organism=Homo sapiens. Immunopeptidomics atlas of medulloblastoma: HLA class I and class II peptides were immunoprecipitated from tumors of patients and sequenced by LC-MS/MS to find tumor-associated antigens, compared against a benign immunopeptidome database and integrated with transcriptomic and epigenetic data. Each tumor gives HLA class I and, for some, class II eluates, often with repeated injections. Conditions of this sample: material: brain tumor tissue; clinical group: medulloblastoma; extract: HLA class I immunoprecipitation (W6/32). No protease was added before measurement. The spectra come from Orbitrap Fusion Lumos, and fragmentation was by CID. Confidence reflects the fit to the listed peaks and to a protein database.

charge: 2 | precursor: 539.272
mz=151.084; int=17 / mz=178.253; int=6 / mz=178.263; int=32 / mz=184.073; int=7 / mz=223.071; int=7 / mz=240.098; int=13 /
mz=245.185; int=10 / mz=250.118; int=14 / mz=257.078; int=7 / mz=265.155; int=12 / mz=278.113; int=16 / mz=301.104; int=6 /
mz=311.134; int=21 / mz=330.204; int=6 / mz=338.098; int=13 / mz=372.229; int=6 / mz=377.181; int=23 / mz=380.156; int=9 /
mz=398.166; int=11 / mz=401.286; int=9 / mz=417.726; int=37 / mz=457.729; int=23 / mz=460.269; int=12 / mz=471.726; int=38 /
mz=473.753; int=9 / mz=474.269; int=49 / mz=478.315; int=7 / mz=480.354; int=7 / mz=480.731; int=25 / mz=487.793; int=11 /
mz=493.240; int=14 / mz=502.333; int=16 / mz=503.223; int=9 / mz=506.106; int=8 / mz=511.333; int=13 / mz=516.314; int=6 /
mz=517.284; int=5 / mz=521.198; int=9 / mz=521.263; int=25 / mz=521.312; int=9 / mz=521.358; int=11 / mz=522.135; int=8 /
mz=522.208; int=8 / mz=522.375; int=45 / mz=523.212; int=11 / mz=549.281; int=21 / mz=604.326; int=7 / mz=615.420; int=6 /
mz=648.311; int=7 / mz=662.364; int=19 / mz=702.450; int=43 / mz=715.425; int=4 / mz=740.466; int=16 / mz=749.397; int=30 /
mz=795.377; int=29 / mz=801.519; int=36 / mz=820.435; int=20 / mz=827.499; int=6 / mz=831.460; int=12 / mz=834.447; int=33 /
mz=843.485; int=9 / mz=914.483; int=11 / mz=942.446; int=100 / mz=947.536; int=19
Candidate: EQASLHFFV [0.99]
Mods: none | Molecular formula: C51H72N12O14 | Monoisotopic mass: 1076.5291 Da | Bonds covered: 6 of 8 | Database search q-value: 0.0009 | Protein: Coagulation factor XIII A chain (F13A1, P00488) | Species: Homo sapiens | Order not shown by the fragments: E1-Q2, H6-F7
Annotated peaks: 240.10 b(2)-H2O, 265.16 y(2), 311.13 b(3)-H2O, 398.17 b(4)-H2O, 471.73 b(8)-H2O++, 480.73 b(8)++, 549.28 y(4), 648.31 b(6)-H2O, 662.36 y(5), 749.40 y(6), 795.38 b(7)-H2O, 820.44 y(7), 942.45 b(8)-H2O
Probably mixed in: NYVSLTRIL (2+, m/z 539.82): 245.19 y(2), 278.11 b(2), 377.18 b(3), 401.29 y(3), 502.33 y(4), 615.42 y(5), 702.45 y(6), 801.52 y(7), 834.45 b(7)